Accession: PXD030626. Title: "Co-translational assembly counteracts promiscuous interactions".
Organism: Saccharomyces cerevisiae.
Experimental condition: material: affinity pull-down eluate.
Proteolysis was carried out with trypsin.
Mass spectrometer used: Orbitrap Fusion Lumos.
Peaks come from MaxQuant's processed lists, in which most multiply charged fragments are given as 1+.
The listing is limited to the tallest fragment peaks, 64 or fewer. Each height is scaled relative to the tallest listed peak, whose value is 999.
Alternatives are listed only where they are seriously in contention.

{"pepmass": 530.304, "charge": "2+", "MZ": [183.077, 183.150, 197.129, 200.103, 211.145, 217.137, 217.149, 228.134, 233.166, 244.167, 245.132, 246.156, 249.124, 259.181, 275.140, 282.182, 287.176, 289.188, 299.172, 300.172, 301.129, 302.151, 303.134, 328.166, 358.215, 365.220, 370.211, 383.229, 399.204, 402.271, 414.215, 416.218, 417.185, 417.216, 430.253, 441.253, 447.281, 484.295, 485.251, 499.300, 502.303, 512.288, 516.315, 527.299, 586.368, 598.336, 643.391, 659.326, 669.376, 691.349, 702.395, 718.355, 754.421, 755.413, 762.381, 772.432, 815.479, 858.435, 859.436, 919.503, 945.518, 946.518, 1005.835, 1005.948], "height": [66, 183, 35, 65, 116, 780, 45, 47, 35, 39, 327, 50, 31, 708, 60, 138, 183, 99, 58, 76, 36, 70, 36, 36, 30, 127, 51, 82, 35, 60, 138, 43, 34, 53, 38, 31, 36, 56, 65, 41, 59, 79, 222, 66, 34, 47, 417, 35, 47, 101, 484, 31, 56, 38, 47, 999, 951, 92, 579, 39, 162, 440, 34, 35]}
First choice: IMLWNLAAK (0.99)
Calculated monoisotopic mass: 1058.5947 Da
Share of listed intensity explained: 40%
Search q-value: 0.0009
Protein: Small ribosomal subunit protein RACK1 (ASC1, P38011)
Position in protein: 220-228
Specificity: one end was not made by the enzyme
Peak assignments:
ion	m/z
a2	217.137
b2	245.132
y3	289.188
NLA internal	299.172
b3	358.215
NLAA internal	370.211
y4	402.271
LWN internal	414.215
WNLA internal	485.251
y5	516.315
LWNL internal	527.299
y6	702.395
y7	815.479
y8	946.518